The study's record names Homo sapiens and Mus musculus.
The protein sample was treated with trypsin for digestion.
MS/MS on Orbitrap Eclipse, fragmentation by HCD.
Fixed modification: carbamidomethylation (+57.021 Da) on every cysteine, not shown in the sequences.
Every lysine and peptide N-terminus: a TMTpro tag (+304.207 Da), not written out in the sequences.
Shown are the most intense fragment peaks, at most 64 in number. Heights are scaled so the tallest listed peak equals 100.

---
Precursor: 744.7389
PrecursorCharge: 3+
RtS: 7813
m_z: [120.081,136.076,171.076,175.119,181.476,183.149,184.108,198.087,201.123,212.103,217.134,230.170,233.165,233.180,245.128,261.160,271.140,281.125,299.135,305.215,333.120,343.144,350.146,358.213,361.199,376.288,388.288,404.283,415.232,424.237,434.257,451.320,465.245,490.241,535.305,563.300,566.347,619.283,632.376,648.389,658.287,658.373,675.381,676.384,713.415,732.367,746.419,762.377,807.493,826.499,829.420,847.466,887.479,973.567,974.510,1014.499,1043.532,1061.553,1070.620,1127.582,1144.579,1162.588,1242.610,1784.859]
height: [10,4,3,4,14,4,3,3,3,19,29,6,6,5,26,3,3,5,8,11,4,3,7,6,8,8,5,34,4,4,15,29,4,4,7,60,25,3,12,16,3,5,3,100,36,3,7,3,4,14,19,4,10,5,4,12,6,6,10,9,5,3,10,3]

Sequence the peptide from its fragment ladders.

Precursor m/z = 744.7389, charge = 3+, neutral mass = 2231.195 Da.

y series, C-terminal end first, starting from the mass of water plus a proton (19.018):
y1 451.320: +432.302 = K(+304.21)
y2 566.347: +115.027 = D
y3 713.415: +147.068 = F
y4 826.499: +113.084 = L/I
y5 973.567: +147.068 = F
y6 1070.620: +97.053 = P
Final y -> MH+: 1161.58 = a stretch that the mass alone does not identify

Reading from the N-terminal end, the b series starts at a proton (1.007):
b1 434.257: +433.250 = E with the terminal +304.21
b2 563.300: +129.043 = E
b3 676.384: +113.084 = L/I
b5 887.479: +211.095 = perhaps N + P (order unknown)
b6 974.510: +87.031 = S
b7 1061.553: +87.043 = S
b8 1162.588: +101.035 = T

These steps get as far as EEL<211.095>SSTPFLFDK, leaving the gaps open. L stands for leucine or isoleucine, which have the same mass.

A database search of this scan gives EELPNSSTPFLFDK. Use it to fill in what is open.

211.095 = PN (calculated 211.096)
Calculated mass 2231.197 Da; observed 2231.195 Da.

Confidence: confident
Fragment assignments: 676.384 -> b3 | 563.300 -> b2 | 713.415 -> y3 | 217.134 -> internal PF-CO | 451.320 -> y1 | 245.128 -> internal PF | 566.347 -> y2 | 212.103 -> internal PN | 648.389 -> a3 | 434.257 -> b1 | 826.499 -> y4 | 305.215 -> tag ion | 1242.610 -> b9-NH3 | 120.081 -> imm. F | 1070.620 -> y6 | 887.479 -> b5 | 299.135 -> internal PNS | 535.305 -> a2 | 1043.532 -> b7-H2O | 1061.553 -> b7 | 358.213 -> internal PFL | 233.165 -> internal FL-CO | 1144.579 -> b8-H2O | 973.567 -> y5 | 281.125 -> internal PNS-H2O | 658.373 -> b3-H2O | 974.510 -> b6 | 1162.588 -> b8 | 184.108 -> internal PN-CO | 261.160 -> internal FL